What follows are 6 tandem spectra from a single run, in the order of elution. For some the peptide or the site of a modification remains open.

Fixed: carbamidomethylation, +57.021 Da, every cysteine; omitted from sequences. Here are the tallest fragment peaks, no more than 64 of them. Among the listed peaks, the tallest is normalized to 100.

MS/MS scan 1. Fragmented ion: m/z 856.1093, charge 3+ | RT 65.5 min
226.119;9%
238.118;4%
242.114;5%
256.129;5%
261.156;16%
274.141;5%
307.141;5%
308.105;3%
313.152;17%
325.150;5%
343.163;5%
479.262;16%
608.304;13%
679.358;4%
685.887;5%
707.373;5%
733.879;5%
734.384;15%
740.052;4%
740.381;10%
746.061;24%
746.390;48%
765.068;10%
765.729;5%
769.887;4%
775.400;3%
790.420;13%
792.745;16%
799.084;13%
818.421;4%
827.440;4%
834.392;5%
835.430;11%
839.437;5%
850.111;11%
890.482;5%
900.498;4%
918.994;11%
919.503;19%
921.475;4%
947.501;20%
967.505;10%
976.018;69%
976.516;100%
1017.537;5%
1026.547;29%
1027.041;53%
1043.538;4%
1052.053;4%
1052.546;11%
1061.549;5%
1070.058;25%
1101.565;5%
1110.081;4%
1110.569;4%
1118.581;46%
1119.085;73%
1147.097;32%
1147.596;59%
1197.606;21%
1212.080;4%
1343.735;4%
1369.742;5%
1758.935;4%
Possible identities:
#1 TATGPSTGGGTVISRTQSSLVEAFNK	99%
Chemical formula: C108H180N32O40 | Taxon: Homo sapiens
Assigned peaks:
226.119;9% <?>
238.118;4% <?>
242.114;5% <int(GPS)>
256.129;5% <b3-H2O>
261.156;16% <y2>
274.141;5% <b3>
307.141;5% <?>
308.105;3% <?>
313.152;17% <b4-H2O>
325.150;5% <?>
343.163;5% <int(TGPS)>
479.262;16% <y4>
608.304;13% <y5>
679.358;4% <?>
685.887;5% <?>
707.373;5% <y6>
733.879;5% <y13++>
734.384;15% <?>
740.052;4% <?>
740.381;10% <?>
746.061;24% <?>
746.390;48% <?>
765.068;10% <y23+++>
765.729;5% <?>
769.887;4% <?>
775.400;3% <?>
790.420;13% <y14++>
792.745;16% <?>
799.084;13% <?>
818.421;4% <?>
827.440;4% <?>
834.392;5% <?>
835.430;11% <?>
839.437;5% <?>
850.111;11% <precursor-H2O+++>
890.482;5% <y16++>
900.498;4% <?>
918.994;11% <y17++>
919.503;19% <y17++ M+1>
921.475;4% <b20-H2O++>
947.501;20% <y18++>
967.505;10% <y19-NH3++>
976.018;69% <y19++>
976.516;100% <y9-H2O>
1017.537;5% <y20-H2O++>
1026.547;29% <y20++>
1027.041;53% <y20++ M+1>
1043.538;4% <?>
1052.053;4% <?>
1052.546;11% <?>
1061.549;5% <y21-NH3++>
1070.058;25% <y21++>
1101.565;5% <?>
1110.081;4% <y22-NH3++>
1110.569;4% <?>
1118.581;46% <y22++>
1119.085;73% <y22++ M+1>
1147.097;32% <y23++>
1147.596;59% <y23++ M+1>
1197.606;21% <y24++>
1212.080;4% <?>
1343.735;4% <?>
1369.742;5% <?>
1758.935;4% <?>

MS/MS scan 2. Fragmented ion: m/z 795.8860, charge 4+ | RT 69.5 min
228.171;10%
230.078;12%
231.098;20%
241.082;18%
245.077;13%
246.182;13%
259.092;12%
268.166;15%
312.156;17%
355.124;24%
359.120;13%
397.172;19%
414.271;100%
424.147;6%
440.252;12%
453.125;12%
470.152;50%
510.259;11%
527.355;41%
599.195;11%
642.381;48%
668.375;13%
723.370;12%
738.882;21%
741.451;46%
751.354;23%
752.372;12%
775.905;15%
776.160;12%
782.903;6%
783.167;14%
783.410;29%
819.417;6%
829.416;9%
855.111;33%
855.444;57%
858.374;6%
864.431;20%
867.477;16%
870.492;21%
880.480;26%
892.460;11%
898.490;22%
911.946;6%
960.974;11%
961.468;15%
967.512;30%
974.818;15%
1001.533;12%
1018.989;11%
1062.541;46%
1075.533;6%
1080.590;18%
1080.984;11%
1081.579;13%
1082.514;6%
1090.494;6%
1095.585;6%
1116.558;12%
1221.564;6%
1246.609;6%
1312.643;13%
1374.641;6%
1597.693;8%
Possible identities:
#1 EENDEPDVKPWLAGPKEEDMEVDIPAVK picked at isotope +1	90%
Chemical formula: C139H215N33O50S | Taxon: Homo sapiens
Assigned peaks:
228.171;10% <y2-H2O>
230.078;12% <int(ND)>
231.098;20% <a2>
241.082;18% <b2-H2O>
245.077;13% <int(DE)>
246.182;13% <y2>
259.092;12% <b2>
268.166;15% <int(PAV)>
312.156;17% <int(PDV)>
355.124;24% <b3-H2O>
359.120;13% <int(END)>
397.172;19% <?>
414.271;100% <y4>
424.147;6% <?>
440.252;12% <int(PDVK)>
453.125;12% <?>
470.152;50% <b4-H2O>
510.259;11% <?>
527.355;41% <y5>
599.195;11% <b5-H2O>
642.381;48% <y6>
668.375;13% <?>
723.370;12% <?>
738.882;21% <?>
741.451;46% <y7>
751.354;23% <?>
752.372;12% <?>
775.905;15% <?>
776.160;12% <?>
782.903;6% <?>
783.167;14% <?>
783.410;29% <?>
819.417;6% <?>
829.416;9% <?>
855.111;33% <y23+++>
855.444;57% <y23+++ M+1>
858.374;6% <?>
864.431;20% <y16++>
867.477;16% <?>
870.492;21% <y8>
880.480;26% <?>
892.460;11% <?>
898.490;22% <?>
911.946;6% <?>
960.974;11% <?>
961.468;15% <?>
967.512;30% <?>
974.818;15% <?>
1001.533;12% <y9>
1018.989;11% <?>
1062.541;46% <y19++>
1075.533;6% <?>
1080.590;18% <?>
1080.984;11% <b19-H2O++>
1081.579;13% <?>
1082.514;6% <?>
1090.494;6% <?>
1095.585;6% <?>
1116.558;12% <y10>
1221.564;6% <?>
1246.609;6% <?>
1312.643;13% <?>
1374.641;6% <y12>
1597.693;8% <?>

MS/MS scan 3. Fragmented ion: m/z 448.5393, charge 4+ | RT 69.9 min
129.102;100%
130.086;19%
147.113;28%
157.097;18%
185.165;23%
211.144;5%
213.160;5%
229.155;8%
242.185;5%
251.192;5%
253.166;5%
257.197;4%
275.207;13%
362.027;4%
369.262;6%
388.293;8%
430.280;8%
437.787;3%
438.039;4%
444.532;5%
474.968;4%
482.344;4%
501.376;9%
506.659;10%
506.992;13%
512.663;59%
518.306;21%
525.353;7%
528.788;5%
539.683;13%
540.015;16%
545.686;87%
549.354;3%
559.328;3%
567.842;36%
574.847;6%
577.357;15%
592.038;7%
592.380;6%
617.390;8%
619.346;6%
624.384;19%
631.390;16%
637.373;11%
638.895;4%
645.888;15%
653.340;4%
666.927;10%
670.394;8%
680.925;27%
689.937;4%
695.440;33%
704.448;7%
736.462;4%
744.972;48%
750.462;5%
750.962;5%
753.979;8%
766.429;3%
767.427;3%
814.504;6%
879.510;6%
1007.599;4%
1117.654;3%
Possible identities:
#1 [Carbamyl]-LVLRIPNRGIDLLKK	99%
Chemical formula: C81H147N25O20 | Taxon: Homo sapiens
Assigned peaks:
129.102;100% <a1>
130.086;19% <y1-NH3>
147.113;28% <y1>
157.097;18% <b1>
185.165;23% <int(VL-CO)>
211.144;5% <int(IP)>
213.160;5% <int(VL)>
229.155;8% <?>
242.185;5% <int(LK)>
251.192;5% <y4++>
253.166;5% <?>
257.197;4% <y2-H2O>
275.207;13% <y2>
362.027;4% <?>
369.262;6% <int(VLR)>
388.293;8% <y3>
430.280;8% <?>
437.787;3% <?>
438.039;4% <?>
444.532;5% <?>
474.968;4% <y12+++>
482.344;4% <int(VLRI)>
501.376;9% <y4>
506.659;10% <?>
506.992;13% <?>
512.663;59% <y13+++>
518.306;21% <?>
525.353;7% <b4>
528.788;5% <?>
539.683;13% <?>
540.015;16% <?>
545.686;87% <y14+++>
549.354;3% <?>
559.328;3% <?>
567.842;36% <?>
574.847;6% <?>
577.357;15% <y10++>
592.038;7% <?>
592.380;6% <?>
617.390;8% <?>
619.346;6% <?>
624.384;19% <?>
631.390;16% <?>
637.373;11% <b11-NH3++>
638.895;4% <?>
645.888;15% <b11++>
653.340;4% <int(PNRGID)>
666.927;10% <?>
670.394;8% <?>
680.925;27% <?>
689.937;4% <?>
695.440;33% <?>
704.448;7% <?>
736.462;4% <?>
744.972;48% <?>
750.462;5% <b13-NH3++>
750.962;5% <b13-NH3++ M+1>
753.979;8% <?>
766.429;3% <?>
767.427;3% <?>
814.504;6% <b14-NH3++>
879.510;6% <?>
1007.599;4% <?>
1117.654;3% <?>

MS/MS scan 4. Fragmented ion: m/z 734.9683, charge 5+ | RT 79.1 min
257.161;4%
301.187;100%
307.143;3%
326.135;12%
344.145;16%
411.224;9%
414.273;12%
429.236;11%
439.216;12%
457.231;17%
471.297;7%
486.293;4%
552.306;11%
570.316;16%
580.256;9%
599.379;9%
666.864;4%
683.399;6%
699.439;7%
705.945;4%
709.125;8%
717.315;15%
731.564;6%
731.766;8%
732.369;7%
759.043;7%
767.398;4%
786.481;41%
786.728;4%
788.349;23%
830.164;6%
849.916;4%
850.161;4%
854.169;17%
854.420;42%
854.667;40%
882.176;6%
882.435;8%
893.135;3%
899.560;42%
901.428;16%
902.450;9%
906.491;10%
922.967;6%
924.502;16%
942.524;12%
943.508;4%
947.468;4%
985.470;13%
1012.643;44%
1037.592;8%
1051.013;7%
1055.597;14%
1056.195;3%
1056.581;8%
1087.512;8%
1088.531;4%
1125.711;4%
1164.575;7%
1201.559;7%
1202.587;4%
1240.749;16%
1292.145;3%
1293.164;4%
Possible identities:
#1 KQPSYIGGHEGLELRDYQLNGLNWLAHSWCK picked at isotope +1	80%
#2 KQPSYIGGHEGLELRDYQLN[Deamidated]GLNWLAHSWCK	5%
Taxon: Homo sapiens
Assigned peaks, taking the likeliest candidate:
257.161;4% <b2>
301.187;100% <?>
307.143;3% <y2>
326.135;12% <?>
344.145;16% <?>
411.224;9% <?>
414.273;12% <?>
429.236;11% <?>
439.216;12% <?>
457.231;17% <?>
471.297;7% <?>
486.293;4% <?>
552.306;11% <?>
570.316;16% <?>
580.256;9% <y4>
599.379;9% <?>
666.864;4% <?>
683.399;6% <?>
699.439;7% <?>
705.945;4% <?>
709.125;8% <?>
717.315;15% <y5>
731.564;6% <?>
731.766;8% <?>
732.369;7% <?>
759.043;7% <?>
767.398;4% <?>
786.481;41% <?>
786.728;4% <?>
788.349;23% <y6>
830.164;6% <?>
849.916;4% <?>
850.161;4% <?>
854.169;17% <?>
854.420;42% <?>
854.667;40% <?>
882.176;6% <?>
882.435;8% <b16-NH3++>
893.135;3% <?>
899.560;42% <?>
901.428;16% <y7>
902.450;9% <?>
906.491;10% <?>
922.967;6% <?>
924.502;16% <?>
942.524;12% <?>
943.508;4% <?>
947.468;4% <?>
985.470;13% <?>
1012.643;44% <?>
1037.592;8% <?>
1051.013;7% <?>
1055.597;14% <?>
1056.195;3% <?>
1056.581;8% <?>
1087.512;8% <y8>
1088.531;4% <?>
1125.711;4% <?>
1164.575;7% <?>
1201.559;7% <y9>
1202.587;4% <?>
1240.749;16% <?>
1292.145;3% <b23++>
1293.164;4% <?>

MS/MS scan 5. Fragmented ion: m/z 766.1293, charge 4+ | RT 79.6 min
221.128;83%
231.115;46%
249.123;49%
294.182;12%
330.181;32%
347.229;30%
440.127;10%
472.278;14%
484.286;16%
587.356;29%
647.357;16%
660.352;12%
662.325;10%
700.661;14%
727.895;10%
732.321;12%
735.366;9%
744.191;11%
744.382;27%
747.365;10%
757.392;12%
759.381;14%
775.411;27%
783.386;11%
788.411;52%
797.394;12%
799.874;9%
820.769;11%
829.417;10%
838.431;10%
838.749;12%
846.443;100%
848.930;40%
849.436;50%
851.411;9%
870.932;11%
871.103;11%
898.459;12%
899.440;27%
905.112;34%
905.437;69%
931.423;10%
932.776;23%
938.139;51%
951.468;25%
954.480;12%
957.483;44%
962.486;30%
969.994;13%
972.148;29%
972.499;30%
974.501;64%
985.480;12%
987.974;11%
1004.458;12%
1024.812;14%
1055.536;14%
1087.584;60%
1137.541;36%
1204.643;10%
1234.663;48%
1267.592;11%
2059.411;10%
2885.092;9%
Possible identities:
#1 FTVAESCDRIKDEFQFLQAQYHSLK picked at isotope +1	90%
Chemical formula: C137H206N36O42S | Taxon: Homo sapiens
Assigned peaks:
221.128;83% <a2>
231.115;46% <b2-H2O>
249.123;49% <b2>
294.182;12% <?>
330.181;32% <b3-H2O>
347.229;30% <y3>
440.127;10% <?>
472.278;14% <?>
484.286;16% <y4>
587.356;29% <?>
647.357;16% <y5>
660.352;12% <?>
662.325;10% <?>
700.661;14% <?>
727.895;10% <?>
732.321;12% <?>
735.366;9% <?>
744.191;11% <?>
744.382;27% <?>
747.365;10% <?>
757.392;12% <y6-H2O>
759.381;14% <?>
775.411;27% <y6>
783.386;11% <?>
788.411;52% <?>
797.394;12% <?>
799.874;9% <?>
820.769;11% <?>
829.417;10% <y7-NH3>
838.431;10% <?>
838.749;12% <?>
846.443;100% <y7>
848.930;40% <?>
849.436;50% <?>
851.411;9% <?>
870.932;11% <?>
871.103;11% <?>
898.459;12% <?>
899.440;27% <?>
905.112;34% <y22+++>
905.437;69% <b22+++>
931.423;10% <?>
932.776;23% <?>
938.139;51% <y23+++>
951.468;25% <?>
954.480;12% <?>
957.483;44% <y8-NH3>
962.486;30% <?>
969.994;13% <?>
972.148;29% <b24+++>
972.499;30% <?>
974.501;64% <y8>
985.480;12% <?>
987.974;11% <?>
1004.458;12% <?>
1024.812;14% <?>
1055.536;14% <?>
1087.584;60% <y9>
1137.541;36% <?>
1204.643;10% <?>
1234.663;48% <y10>
1267.592;11% <?>
2059.411;10% <?>
2885.092;9% <?>

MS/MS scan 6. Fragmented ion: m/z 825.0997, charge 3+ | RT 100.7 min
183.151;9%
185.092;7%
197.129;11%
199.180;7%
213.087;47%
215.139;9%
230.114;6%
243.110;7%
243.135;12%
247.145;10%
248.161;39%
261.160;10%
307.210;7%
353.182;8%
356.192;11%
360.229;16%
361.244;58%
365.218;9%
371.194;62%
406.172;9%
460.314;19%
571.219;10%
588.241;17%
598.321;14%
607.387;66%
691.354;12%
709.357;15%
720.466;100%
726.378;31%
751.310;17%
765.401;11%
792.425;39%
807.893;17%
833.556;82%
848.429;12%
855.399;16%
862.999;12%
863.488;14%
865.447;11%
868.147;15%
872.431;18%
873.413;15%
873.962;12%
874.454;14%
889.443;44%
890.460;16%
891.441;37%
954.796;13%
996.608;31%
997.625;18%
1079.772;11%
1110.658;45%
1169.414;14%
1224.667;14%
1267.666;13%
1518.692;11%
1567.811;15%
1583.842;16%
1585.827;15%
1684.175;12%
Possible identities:
#1 LEQLNQYPDFNNYLIFVLTK picked at isotope +1	90%
Chemical formula: C117H174N26O33 | Taxon: Homo sapiens
Assigned peaks:
183.151;9% <?>
185.092;7% <int(PD-CO)>
197.129;11% <?>
199.180;7% <?>
213.087;47% <int(PD)>
215.139;9% <a2>
230.114;6% <?>
243.110;7% <int(NQ)>
243.135;12% <b2>
247.145;10% <int(FV)>
248.161;39% <y2>
261.160;10% <int(IF)>
307.210;7% <?>
353.182;8% <b3-H2O>
356.192;11% <int(QLN)>
360.229;16% <int(IFV)>
361.244;58% <y3>
365.218;9% <?>
371.194;62% <b3>
406.172;9% <int(NQY)>
460.314;19% <y4>
571.219;10% <?>
588.241;17% <int(PDFNN)>
598.321;14% <b5>
607.387;66% <y5>
691.354;12% <?>
709.357;15% <b6-NH3>
720.466;100% <y6>
726.378;31% <b6>
751.310;17% <int(PDFNNY)>
765.401;11% <?>
792.425;39% <y13++>
807.893;17% <?>
833.556;82% <y7>
848.429;12% <?>
855.399;16% <?>
862.999;12% <?>
863.488;14% <?>
865.447;11% <y14-NH3++>
868.147;15% <?>
872.431;18% <?>
873.413;15% <?>
873.962;12% <y14++>
874.454;14% <?>
889.443;44% <b7>
890.460;16% <?>
891.441;37% <?>
954.796;13% <?>
996.608;31% <y8>
997.625;18% <?>
1079.772;11% <?>
1110.658;45% <y9>
1169.414;14% <?>
1224.667;14% <?>
1267.666;13% <?>
1518.692;11% <?>
1567.811;15% <?>
1583.842;16% <y13>
1585.827;15% <?>
1684.175;12% <?>

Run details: The sample was obtained from Homo sapiens. Sample conditions: strain: U2OS; treatment: hydroxyurea; time: 2 h; extract: His10-SUMO-2 conjugate purification (denaturing). Digestion protease: trypsin. The peptide ions were fragmented by HCD.